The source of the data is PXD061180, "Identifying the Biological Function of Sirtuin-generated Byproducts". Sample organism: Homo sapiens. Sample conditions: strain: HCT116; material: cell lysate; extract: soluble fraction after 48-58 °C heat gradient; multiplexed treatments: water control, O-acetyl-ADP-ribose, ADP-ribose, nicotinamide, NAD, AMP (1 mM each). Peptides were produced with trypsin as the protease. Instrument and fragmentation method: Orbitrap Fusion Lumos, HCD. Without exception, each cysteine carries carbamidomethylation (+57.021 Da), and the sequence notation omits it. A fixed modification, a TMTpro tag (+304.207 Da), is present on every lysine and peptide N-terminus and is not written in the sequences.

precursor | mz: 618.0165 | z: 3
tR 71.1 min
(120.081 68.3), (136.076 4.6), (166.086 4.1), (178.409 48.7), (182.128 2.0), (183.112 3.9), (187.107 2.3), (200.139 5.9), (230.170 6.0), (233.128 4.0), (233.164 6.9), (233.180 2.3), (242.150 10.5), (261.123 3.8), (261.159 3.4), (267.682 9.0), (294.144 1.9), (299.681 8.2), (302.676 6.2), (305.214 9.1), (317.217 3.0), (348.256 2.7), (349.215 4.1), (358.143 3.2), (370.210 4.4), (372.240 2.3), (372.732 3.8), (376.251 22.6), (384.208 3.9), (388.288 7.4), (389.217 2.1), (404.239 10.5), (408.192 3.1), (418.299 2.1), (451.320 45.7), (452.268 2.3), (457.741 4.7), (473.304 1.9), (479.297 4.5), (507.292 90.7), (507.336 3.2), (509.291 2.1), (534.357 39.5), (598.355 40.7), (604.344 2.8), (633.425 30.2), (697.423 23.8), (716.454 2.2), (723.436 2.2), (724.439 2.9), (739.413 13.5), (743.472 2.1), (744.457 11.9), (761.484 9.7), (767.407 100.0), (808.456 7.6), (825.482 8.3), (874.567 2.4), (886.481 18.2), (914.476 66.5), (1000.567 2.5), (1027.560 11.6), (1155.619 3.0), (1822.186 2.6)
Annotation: y1 +K 451.320, y2 +M(+15.99) 598.355, y2^2 299.681, y3 +V 697.423, y3^2 349.215, y4 +Q 825.482, b1 +A 376.251, b2 +M 507.292, b3 +P 604.344, b4 +Y 767.407, b5 +F 914.476, b6 +I 1027.560, b7 +Q 1155.619, y2-CH4SO 534.357, y2-CH4SO^2 267.682, y3-CH4SO 633.425, y3-CH4SO^2 317.217, y4-CH4SO 761.484, y4-NH3 808.456, y5-CH4SO 874.567, a1 348.256, a2 479.297, a4 739.413, a5 886.481, int(PY-CO) 233.128, int(FI-CO) 233.164, int(IQ) 242.150, int(PY) 261.123, int(FI) 261.159, int(FIQ) 389.217, int(PYF) 408.192, immonium F 120.081, immonium Y 136.076, whole tag 305.214
Proposed sequence: AMPYFIQVM(+15.99)K (99%)
Modified residues: oxidation on M9
Molecular formula: C74[13C]14H140N14[15N]4O20S2
Monoisotopic mass: 1851.0284 Da
Precursor error: -0.4 ppm
Explained intensity: 81%
Bonds covered: 9 of 9
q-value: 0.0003
Protein match: Clathrin heavy chain 1 (CLTC, Q00610)
Location: 1595-1604
Cleavage: one end was not made by the enzyme
Order not fixed by the main ion series: none